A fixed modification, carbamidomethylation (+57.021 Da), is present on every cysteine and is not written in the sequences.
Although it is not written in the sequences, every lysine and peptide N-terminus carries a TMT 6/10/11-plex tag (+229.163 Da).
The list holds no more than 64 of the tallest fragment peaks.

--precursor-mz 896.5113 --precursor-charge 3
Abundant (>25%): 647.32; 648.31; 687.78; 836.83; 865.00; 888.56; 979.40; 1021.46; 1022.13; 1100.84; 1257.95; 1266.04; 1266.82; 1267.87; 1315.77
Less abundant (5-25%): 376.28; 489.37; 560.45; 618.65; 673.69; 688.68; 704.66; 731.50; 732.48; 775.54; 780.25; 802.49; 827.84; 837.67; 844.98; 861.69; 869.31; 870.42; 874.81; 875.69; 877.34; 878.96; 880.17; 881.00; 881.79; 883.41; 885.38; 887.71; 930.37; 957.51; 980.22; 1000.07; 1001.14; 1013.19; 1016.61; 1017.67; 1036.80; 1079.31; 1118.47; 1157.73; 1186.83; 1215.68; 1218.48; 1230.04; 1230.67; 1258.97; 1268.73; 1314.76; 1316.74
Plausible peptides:
* SNTDGALQKPSNEGVIEIK, probability 99%
Elemental formula: C108[13C]12H202N27[15N]3O38; Precursor error: +0.4 ppm; Share of listed intensity explained: 36%; Bond coverage: 9 of 18; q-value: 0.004; Protein match: DNA-binding protein RFX7 (RFX7, Q2KHR2); Species: Homo sapiens; Precursor neutral mass: 2686.512 Da
Ions assigned:
  376.28 y(1)
  489.37 y(2)
  618.65 y(3)
  731.50 y(4)
  887.71 y(6)
  1314.76 y(10)
  957.51 y(13)^2
  1021.46 y(15)^2
  647.32 b(4)
  775.54 b(6)
  888.56 b(7)
  687.78 b(9)^2
  979.40 b(15)^2
  836.83 y(11)^2 or b(12)^2
  1016.61 y(7) or b(8)

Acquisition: Source organism: Homo sapiens. Sample conditions: fraction: 2. Digestion enzyme: trypsin. The spectra come from Orbitrap Fusion Lumos, and fragmentation was by CID. MS2 resolution: low (0.5 m/z tolerance).